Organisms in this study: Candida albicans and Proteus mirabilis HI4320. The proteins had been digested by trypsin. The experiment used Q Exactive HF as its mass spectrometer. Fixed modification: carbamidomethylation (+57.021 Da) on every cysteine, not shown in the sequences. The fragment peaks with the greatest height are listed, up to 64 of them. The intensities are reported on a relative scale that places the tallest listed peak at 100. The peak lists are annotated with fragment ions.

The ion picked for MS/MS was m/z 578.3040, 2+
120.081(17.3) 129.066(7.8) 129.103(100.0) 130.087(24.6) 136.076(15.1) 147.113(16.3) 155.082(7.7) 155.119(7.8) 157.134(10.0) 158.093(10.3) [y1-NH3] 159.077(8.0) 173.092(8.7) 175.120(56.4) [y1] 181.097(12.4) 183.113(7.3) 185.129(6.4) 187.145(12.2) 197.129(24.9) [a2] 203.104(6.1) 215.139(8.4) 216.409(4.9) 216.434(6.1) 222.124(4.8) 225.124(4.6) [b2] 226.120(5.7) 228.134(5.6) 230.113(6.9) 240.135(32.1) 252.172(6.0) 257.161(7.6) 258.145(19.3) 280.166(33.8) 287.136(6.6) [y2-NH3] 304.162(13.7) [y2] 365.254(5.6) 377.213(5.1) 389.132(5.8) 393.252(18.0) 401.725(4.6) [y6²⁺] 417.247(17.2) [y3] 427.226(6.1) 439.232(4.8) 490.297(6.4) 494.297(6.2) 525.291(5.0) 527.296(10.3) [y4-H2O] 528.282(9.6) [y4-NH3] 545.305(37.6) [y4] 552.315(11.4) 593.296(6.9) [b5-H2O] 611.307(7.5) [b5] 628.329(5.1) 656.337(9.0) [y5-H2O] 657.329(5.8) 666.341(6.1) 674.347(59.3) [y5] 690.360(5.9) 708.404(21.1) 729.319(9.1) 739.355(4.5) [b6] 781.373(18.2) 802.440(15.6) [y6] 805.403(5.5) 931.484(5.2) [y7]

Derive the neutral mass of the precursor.
M = (m/z − 1.00728) × 2 = 1154.593 Da.

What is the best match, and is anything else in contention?
(pyro)-QLEKEQIER (confident)

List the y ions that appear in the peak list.
y1, y2, y3, y4, y5, y6 and y7.

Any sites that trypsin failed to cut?
1 missed, following K4.